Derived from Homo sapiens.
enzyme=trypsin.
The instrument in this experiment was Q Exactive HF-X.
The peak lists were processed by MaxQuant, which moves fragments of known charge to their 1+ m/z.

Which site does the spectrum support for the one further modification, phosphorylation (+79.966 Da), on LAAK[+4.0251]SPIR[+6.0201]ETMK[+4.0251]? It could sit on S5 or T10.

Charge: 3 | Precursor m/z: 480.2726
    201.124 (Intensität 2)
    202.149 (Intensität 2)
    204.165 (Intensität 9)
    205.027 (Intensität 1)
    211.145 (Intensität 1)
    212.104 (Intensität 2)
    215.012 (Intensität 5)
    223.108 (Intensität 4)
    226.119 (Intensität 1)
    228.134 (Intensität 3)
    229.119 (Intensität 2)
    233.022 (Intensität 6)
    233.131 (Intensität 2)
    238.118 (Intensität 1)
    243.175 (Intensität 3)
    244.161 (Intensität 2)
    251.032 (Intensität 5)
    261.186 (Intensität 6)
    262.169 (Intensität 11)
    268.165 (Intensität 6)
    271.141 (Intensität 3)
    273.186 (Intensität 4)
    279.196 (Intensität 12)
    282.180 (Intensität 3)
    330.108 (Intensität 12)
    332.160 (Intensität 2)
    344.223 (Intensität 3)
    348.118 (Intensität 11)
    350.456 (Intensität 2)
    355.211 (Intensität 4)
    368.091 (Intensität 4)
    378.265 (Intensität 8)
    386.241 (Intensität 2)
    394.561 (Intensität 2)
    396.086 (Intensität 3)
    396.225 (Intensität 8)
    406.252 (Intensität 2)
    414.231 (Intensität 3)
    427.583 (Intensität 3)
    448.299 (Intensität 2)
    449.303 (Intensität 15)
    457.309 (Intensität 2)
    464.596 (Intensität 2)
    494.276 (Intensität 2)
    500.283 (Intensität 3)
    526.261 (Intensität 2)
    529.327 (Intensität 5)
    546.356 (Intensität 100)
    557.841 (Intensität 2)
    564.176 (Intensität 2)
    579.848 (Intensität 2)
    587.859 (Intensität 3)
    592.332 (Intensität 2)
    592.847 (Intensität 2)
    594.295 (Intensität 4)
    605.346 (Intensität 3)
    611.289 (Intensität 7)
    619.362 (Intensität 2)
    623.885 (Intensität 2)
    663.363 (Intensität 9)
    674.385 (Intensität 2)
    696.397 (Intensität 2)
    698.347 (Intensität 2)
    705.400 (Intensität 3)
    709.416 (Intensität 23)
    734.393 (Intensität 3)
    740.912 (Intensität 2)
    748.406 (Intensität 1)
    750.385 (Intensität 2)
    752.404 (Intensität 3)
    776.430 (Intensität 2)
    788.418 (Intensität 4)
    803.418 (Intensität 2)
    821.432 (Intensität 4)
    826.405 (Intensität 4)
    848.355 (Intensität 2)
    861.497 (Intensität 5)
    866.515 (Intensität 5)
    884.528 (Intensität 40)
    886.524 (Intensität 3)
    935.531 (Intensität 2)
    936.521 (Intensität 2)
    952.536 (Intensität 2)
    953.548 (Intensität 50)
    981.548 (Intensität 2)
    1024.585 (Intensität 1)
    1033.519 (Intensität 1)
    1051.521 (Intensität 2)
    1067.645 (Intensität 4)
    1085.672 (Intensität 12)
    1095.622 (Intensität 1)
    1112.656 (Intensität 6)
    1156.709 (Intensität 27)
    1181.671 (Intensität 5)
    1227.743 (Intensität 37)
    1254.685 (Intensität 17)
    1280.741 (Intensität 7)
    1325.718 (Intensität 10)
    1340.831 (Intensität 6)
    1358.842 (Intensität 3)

Checked against y5 at 674.385 and y7 at 884.528: S5 fits, no fit for T10. S5 carries the modification: LAAK[+4.0251]S[+79.9663]PIR[+6.0201]ETMK[+4.0251].

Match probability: 0.99
Annotation:
282.180 → y2
457.309 → b5-H3PO4
526.261 → y8++
592.332 → y9++
663.363 → y11++
674.385 → y5
734.393 → int. PIR[+6.0201]ETM
748.406 → b7-NH3
866.515 → y7-H2O
884.528 → y7
953.548 → y8-H3PO4
1033.519 → y8-H2O
1051.521 → y8
1085.672 → y9-H3PO4
1156.709 → y10-H3PO4
1227.743 → y11-H3PO4
1254.685 → y10
1325.718 → y11